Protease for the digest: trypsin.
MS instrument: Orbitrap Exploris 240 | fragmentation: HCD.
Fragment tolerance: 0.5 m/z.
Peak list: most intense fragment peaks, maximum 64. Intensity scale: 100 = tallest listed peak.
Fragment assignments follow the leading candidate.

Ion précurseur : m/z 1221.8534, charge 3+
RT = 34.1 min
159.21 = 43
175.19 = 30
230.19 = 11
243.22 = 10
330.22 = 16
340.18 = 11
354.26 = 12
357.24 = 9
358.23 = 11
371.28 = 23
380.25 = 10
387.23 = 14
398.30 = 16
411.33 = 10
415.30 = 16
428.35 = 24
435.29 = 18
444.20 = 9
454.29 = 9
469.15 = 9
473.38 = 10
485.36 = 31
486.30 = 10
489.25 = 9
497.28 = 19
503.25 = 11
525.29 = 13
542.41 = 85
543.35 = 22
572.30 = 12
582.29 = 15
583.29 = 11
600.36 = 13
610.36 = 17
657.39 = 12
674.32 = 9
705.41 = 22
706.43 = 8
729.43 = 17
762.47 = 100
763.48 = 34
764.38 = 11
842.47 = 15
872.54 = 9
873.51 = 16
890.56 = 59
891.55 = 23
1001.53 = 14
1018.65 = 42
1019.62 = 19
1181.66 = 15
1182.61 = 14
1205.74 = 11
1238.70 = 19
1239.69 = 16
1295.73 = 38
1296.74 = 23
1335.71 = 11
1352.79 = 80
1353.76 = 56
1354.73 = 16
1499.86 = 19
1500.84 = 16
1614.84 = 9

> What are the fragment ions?
175.19 is y1 +R, 371.28 is y3 +PV, 428.35 is y4 +G, 485.36 is y5 +G, 243.22 is y5(2+), 542.41 is y6 +G, 705.41 is y7 +Y, 762.47 is y8 +G, 890.56 is y9 +Q, 1018.65 is y10 +Q, 1181.66 is y11 +Y, 1238.70 is y12 +G, 1295.73 is y13 +G, 1352.79 is y14 +G, 1499.86 is y15 +F, 358.23 is b4, 415.30 is b5 +G, 600.36 is b7 +GQ, 657.39 is b8 +G, 842.47 is b10 +GQ, 354.26 is y3-NH3, 411.33 is y4-NH3, 525.29 is y6-NH3, 872.54 is y9-H2O, 873.51 is y9-NH3, 1001.53 is y10-NH3, 1335.71 is y14-NH3, 340.18 is b4-H2O, 454.29 is b6-H2O, 582.29 is b7-H2O, 330.22 is a4, 387.23 is a5, 159.21 is immonium W, 486.30 is y5 13C, 543.35 is y6 13C, 706.43 is y7 13C, 763.48 is y8 13C, 891.55 is y9 13C, 1019.62 is y10 13C, 1182.61 is y11 13C, 1239.69 is y12 13C, 1296.74 is y13 13C, 1353.76 is y14 13C, 1500.84 is y15 13C

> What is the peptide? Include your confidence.
GGGWGGQGGQGGYNSGGNWSNDNFGGGYQQGYGGGPVR (confidence 99%)

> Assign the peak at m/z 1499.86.
m/z 1499.86 is due to y15, that is, the last 15 residues (FGGGYQQGYGGGPVR), charge 1+.

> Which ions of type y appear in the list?
y1, y3, y4, y5, y6, y7, y8, y9, y10, y11, y12, y13, y14 and y15.

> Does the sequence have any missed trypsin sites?
Missed cleavages: none.

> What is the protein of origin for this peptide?
Heterogeneous nuclear ribonucleoprotein A1, A2/B1 homolog isoform X1 (552027, A0A7M7GPH2), residues 266 to 303.